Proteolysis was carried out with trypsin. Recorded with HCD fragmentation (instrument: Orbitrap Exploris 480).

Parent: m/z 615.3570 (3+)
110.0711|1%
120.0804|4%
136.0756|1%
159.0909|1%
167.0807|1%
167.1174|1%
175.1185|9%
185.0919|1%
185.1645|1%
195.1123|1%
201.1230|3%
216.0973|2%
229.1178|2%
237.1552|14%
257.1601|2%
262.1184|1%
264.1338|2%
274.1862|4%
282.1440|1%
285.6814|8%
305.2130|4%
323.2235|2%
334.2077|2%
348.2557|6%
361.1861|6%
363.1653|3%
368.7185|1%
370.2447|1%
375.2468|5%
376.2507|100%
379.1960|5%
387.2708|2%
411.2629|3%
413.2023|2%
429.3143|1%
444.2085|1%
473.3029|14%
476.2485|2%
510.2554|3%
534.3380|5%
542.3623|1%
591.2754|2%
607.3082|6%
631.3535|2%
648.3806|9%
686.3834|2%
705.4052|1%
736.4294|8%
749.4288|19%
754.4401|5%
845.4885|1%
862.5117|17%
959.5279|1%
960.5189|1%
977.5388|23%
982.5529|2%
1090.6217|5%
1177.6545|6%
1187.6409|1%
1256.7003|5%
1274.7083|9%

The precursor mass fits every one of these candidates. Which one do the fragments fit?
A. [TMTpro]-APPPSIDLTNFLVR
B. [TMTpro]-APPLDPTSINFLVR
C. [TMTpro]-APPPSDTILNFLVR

Candidate A, [TMTpro]-APPPSIDLTNFLVR.

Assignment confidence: 99%
Fragment matches: 175.1185 [y1]; 274.1862 [y2]; 387.2708 [y3]; 534.3380 [y4]; 648.3806 [y5]; 749.4288 [y6]; 862.5117 [y7]; 977.5388 [y8]; 1090.6217 [y9]; 1177.6545 [y10]; 1274.7083 [y11]; 686.3834 [y12^2]; 376.2507 [b1]; 473.3029 [b2]; 754.4401 [b5]; 982.5529 [b7]; 257.1601 [y2-NH3]; 370.2447 [y3-NH3]; 631.3535 [y5-NH3]; 845.4885 [y7-NH3]; 959.5279 [y8-H2O]; 960.5189 [y8-NH3]; 1256.7003 [y11-H2O]; 736.4294 [b5-H2O]; 348.2557 [a1]; 542.3623 [a3]; 167.0807 [PS-H2O internal]; 167.1174 [PP-CO internal]; 185.0919 [PS internal]; 195.1123 [PP internal]; 201.1230 [SI internal]; 216.0973 [TN internal]; 229.1178 [ID internal]; 262.1184 [NF internal]; 264.1338 [PPS-H2O internal]; 282.1440 [PPS internal]; 363.1653 [TNF internal]; 379.1960 [PPPS internal]; 413.2023 [PSID internal]; 444.2085 [DLTN internal]; 476.2485 [LTNF internal]; 510.2554 [PPSID internal]; 607.3082 [PPPSID internal]; 120.0804 [Imm-F]; 305.2130 [whole tag]